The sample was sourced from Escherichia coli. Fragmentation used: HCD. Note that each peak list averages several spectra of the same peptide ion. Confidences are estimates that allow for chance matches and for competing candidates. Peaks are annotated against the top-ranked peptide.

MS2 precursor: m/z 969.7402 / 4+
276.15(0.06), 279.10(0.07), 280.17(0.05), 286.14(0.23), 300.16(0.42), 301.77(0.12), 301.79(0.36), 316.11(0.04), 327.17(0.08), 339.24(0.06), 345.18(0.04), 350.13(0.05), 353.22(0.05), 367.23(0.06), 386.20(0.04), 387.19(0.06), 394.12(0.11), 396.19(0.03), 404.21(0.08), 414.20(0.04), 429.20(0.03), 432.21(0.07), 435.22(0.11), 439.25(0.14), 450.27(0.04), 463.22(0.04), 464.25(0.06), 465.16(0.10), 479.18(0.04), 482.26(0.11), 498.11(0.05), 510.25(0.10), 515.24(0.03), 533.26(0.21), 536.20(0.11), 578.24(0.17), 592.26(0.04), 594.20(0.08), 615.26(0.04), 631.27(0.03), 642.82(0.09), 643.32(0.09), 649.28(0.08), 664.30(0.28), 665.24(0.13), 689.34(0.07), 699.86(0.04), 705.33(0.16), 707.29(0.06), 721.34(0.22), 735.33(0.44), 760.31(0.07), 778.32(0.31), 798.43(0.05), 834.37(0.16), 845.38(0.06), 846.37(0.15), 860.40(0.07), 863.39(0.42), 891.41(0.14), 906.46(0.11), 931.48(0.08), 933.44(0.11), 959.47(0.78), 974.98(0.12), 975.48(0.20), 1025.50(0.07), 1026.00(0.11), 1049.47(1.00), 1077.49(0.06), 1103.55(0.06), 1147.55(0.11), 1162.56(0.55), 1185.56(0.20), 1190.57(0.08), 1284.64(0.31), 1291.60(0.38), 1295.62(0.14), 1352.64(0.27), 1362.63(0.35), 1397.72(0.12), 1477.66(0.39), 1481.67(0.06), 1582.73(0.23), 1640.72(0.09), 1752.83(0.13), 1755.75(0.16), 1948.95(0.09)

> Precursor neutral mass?
A neutral mass of 3874.932 Da follows from (m/z − 1.00728) × 4.

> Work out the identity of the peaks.
510.25 is y4, 721.34 is y6 +PN, 906.46 is y8 +GK, 1295.62 is y11 +PYE, 1352.64 is y12 +G, 1481.67 is y13 +E, 1582.73 is y14 +T, 1752.83 is y16 +GI, 1948.95 is y18 +PV, 974.98 is y18^2, 1025.50 is y19^2 +T, 1103.55 is y21^2 +GV, 1190.57 is y23^2 +SS, 689.34 is b5, 345.18 is b5^2, 860.40 is b7 +NG, 959.47 is b8 +V, 1185.56 is b10 +PE, 1284.64 is b11 +V, 642.82 is b11^2, 1397.72 is b12 +I, 931.48 is a8, 350.13 is internal-YEG, 367.23 is internal-PVGI, 439.25 is internal-PEVI, 643.32 is b11^2 13C, 975.48 is y18^2 13C, 1026.00 is y19^2 13C

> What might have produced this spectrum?
FYQHLNGVPEVIVSSGVTPVGITEGPYEGKPNPHAW
P(correct): 99%